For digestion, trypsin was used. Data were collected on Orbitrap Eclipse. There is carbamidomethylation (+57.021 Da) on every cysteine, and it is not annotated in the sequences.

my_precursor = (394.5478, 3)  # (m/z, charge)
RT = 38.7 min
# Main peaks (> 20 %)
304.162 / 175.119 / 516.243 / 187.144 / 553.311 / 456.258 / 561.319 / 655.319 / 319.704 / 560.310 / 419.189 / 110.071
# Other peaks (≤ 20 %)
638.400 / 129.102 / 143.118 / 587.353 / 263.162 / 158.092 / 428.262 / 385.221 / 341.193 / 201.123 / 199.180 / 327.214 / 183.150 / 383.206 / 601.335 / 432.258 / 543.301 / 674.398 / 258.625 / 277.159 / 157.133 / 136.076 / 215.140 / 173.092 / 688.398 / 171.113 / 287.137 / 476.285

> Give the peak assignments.
a2 143.12, y1-NH3 158.09, b2 171.11, y1 175.12, y4^2+ 258.63, b5^2+ 277.16, y2-NH3 287.14, y2 304.16, b3 327.21, int(REP) 383.21, int(VRE) 385.22, y3 419.19, a4 428.26, b4 456.26, y4 516.24, b5 553.31

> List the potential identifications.
AVREPIPDER - 99%

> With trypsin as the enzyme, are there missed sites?
It contains 1, located after R3.

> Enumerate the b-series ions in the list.
b2, b3, b4 and b5.